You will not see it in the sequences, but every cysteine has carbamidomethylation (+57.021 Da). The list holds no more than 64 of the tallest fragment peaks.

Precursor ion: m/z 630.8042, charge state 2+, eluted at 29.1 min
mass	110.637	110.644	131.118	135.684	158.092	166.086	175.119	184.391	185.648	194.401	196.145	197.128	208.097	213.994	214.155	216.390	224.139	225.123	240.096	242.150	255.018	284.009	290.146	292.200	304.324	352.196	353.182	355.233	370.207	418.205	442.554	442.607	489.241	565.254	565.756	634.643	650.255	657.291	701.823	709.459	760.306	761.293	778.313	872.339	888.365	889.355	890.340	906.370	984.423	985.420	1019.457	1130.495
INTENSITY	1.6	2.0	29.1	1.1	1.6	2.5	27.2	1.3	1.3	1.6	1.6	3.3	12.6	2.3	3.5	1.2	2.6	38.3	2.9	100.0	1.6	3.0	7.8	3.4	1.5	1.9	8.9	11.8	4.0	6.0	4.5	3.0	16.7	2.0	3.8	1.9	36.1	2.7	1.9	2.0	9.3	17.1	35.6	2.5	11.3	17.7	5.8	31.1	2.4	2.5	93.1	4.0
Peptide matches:
1) IQLQQ(+0.98)CAQDR (confidence 55%)
2) IQLQQCAQ(+0.98)DR (confidence 40%)
The peaks do not settle the modification site.
Species: Homo sapiens
Measured neutral mass: 1259.594 Da
Explained peaks (best match):
- 175.119: y1
- 290.146: y2
- 418.205: y3
- 489.241: y4
- 778.313: y6
- 906.370: y7
- 1019.457: y8
- 242.150: b2
- 355.233: b3
- 158.092: y1-NH3
- 760.306: y6-H2O
- 761.293: y6-NH3
- 888.365: y7-H2O
- 889.355: y7-NH3
- 1130.495: y9-NH3
- 565.254: y9-H2O^2
- 224.139: b2-H2O
- 225.123: b2-NH3
- 214.155: a2
- 370.207: internal QLQ

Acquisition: The sample originates from Homo sapiens. Fragmentation mode: HCD.